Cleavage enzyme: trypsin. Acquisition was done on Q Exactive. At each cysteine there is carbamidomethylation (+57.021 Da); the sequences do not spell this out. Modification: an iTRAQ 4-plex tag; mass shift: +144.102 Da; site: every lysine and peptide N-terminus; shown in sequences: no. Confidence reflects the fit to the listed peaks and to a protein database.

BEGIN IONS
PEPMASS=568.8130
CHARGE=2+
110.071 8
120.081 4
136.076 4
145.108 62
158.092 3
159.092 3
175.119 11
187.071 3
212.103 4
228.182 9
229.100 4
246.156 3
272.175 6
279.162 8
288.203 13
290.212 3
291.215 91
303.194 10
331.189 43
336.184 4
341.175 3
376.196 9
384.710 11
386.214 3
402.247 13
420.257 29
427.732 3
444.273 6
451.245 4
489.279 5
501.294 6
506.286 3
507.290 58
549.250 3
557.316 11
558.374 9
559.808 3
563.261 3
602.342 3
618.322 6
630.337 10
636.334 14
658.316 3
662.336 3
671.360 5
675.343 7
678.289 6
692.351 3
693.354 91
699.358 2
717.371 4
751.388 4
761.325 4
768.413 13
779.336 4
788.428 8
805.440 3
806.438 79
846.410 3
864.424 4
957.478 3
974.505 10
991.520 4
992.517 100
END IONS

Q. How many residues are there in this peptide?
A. The peptide has 7 residues.

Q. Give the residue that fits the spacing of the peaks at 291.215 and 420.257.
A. Delta = 129.042; match: glutamate (E) (residue mass 129.043).

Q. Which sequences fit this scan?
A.
1) WLGESEK - 99%

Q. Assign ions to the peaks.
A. y1 = 291.215, y2 = 420.257, y3 = 507.290, y4 = 636.334, y5 = 693.354, y6 = 806.438, b1 = 331.189, b2 = 444.273, b3 = 501.294, b4 = 630.337, b5 = 717.371, b6 = 846.410, y2-H2O = 402.247, y3-H2O = 489.279, y4-H2O = 618.322, y5-H2O = 675.343, y6-H2O = 788.428, b5-H2O = 699.358, a1 = 303.194, a4 = 602.342, precursor-H2O++ = 559.808, internal GE = 187.071, Imm-W = 159.092, cleaved tag = 145.108

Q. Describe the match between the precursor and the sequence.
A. The calculated m/z comes out at 568.8131, for an error of -0.2 ppm.

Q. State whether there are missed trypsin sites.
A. It has none.

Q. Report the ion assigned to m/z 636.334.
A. mz=636.334; ion=y4; description=the last 4 residues (ESEK), charge 1+

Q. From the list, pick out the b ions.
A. b1, b2, b3, b4, b5 and b6.